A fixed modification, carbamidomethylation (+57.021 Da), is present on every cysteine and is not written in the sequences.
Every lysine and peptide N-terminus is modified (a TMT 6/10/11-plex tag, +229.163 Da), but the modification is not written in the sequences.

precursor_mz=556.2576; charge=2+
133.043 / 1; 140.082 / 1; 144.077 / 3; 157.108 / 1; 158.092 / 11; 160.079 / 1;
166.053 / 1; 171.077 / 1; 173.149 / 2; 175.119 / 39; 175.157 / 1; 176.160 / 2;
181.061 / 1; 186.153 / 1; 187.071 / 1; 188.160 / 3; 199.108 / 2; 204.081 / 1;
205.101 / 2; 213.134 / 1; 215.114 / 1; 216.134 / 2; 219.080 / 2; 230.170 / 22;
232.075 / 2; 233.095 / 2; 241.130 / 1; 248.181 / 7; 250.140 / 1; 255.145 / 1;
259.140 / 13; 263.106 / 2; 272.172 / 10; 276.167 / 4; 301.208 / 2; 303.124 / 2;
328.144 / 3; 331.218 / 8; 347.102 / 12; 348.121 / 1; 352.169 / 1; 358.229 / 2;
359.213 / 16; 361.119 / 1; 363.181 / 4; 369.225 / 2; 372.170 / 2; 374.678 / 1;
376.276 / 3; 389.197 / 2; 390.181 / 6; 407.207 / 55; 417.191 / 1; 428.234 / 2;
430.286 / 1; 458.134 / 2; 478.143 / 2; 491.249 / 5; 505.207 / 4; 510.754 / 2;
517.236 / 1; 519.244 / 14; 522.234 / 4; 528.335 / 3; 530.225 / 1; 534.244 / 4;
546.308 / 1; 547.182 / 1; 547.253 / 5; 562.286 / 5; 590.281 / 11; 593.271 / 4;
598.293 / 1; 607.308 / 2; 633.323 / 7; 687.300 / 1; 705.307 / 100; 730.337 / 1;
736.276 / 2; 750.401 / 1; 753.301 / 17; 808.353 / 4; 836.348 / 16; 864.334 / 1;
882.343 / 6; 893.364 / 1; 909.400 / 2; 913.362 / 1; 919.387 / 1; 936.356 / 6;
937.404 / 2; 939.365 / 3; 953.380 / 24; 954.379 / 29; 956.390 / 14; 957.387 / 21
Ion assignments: 175.119 is y1 +R, 276.167 is y2 +T, 407.207 is y3 +M, 522.234 is y4 +D, 593.271 is y5 +A, 753.301 is y6 +C, 359.213 is b1 +E, 519.244 is b2 +C, 590.281 is b3 +A, 705.307 is b4 +D, 836.348 is b5 +M, 937.404 is b6 +T, 157.108 is y1-18, 158.092 is y1-17, 259.140 is y2-17, 389.197 is y3-18, 390.181 is y3-17, 505.207 is y4-17, 736.276 is y6-17, 687.300 is b4-18, 919.387 is b6-18, 331.218 is a1, 491.249 is a2, 562.286 is a3, 808.353 is a5, 909.400 is a6, 547.253 is precursor-18^2, 187.071 is internal AD, 204.081 is internal CA-28, 205.101 is internal MT-28, 232.075 is internal CA, 233.095 is internal MT, 347.102 is internal CAD, 348.121 is internal DMT, 478.143 is internal CADM, 133.043 is immonium C(cam), 230.170 is intact tag
Candidate peptides:
- ECADMTR (confident)
Modifications: only the fixed ones; Molecular formula: C40[13C]4H75N12[15N]O16S2; Calculated monoisotopic mass: 1110.5001 Da; Precursor mass error: +0.5 ppm; Share of listed intensity explained: 65%; Bond coverage: 6 of 6; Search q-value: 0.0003

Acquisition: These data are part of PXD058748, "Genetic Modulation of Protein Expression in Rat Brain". The specimen is from Rattus norvegicus. Sample conditions: material: whole brain. enzyme=trypsin. Data were collected with HCD fragmentation on Orbitrap Fusion.